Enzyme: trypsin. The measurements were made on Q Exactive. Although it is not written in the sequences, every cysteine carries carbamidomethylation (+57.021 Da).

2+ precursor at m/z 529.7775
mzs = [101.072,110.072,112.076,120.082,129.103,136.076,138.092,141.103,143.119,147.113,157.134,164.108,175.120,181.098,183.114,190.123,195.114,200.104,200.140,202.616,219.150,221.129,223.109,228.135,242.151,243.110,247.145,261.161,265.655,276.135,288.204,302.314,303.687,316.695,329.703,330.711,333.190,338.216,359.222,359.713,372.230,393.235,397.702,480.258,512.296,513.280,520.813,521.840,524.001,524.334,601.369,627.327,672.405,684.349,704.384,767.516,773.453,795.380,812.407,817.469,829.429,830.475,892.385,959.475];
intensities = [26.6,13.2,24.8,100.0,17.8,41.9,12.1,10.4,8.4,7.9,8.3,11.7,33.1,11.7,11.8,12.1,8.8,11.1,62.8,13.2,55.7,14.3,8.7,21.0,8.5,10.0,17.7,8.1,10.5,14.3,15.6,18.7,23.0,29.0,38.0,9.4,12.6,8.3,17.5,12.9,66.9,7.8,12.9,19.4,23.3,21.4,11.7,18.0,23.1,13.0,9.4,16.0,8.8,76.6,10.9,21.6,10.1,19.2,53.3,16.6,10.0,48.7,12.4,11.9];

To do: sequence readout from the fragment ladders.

Precursor m/z = 529.7775, charge = 2+, neutral mass = 1057.540 Da.

y series, read from the C-terminus, starting from water plus a proton (19.018):
y1 175.120: +156.102 = R
y3 333.190: +158.070 = a gap (could be A + S, or G + T, in either order)
y4 480.258: +147.068 = F
y5 627.327: +147.069 = F
y6 684.349: +57.022 = G
y7 812.407: +128.058 = Q
y8 959.475: +147.068 = F
What is left from the last y ion to MH+: 99.07 = V

These steps get as far as VFQGFF<158.070>R, leaving the gaps open.

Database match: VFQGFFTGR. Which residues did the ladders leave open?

158.070 = TG (calculated 158.069)
Total: 1057.535 Da calculated, 1057.540 Da from the precursor.

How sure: confident
Interpreted peaks: {"y1": 175.120, "y3": 333.190, "y4": 480.258, "y5": 627.327, "y6": 684.349, "y7": 812.407, "y8": 959.475, "b2": 247.145, "y7-17": 795.380, "y7-18^2": 397.702, "a2": 219.150, "immonium Q": 101.072, "immonium F": 120.082}